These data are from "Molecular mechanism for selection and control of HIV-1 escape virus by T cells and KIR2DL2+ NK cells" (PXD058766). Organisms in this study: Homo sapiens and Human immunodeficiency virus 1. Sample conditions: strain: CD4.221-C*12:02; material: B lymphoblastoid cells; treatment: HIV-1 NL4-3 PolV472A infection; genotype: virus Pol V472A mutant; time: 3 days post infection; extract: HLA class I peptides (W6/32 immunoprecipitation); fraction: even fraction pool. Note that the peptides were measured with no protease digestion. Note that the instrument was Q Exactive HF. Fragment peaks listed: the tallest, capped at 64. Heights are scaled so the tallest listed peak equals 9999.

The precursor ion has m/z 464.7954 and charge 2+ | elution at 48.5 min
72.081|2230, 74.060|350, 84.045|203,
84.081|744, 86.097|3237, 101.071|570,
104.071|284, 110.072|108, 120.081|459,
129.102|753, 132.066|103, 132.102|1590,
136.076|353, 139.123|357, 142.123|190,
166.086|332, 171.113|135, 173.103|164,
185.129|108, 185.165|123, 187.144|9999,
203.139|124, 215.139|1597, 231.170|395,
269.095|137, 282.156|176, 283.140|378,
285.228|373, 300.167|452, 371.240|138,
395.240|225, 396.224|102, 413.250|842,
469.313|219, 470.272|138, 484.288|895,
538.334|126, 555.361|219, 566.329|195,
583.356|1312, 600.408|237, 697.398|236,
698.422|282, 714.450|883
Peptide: TINGKIAVL
Estimated confidence: 0.75
Other contenders: anything else (prob. 0.25)
Marked peaks:
- y(1), 132.10
- y(2), 231.17
- y(6), 600.41
- y(7), 714.45
- b(2), 215.14
- b(7), 698.42
- a(1), 74.06
- a(2), 187.14
- internal AV, 171.11
- internal IA, 185.13
- internal NGK, 300.17
- internal INGK, 413.25
- Imm-V, 72.08
- Imm-K-NH3, 84.08
- Imm-L/I, 86.10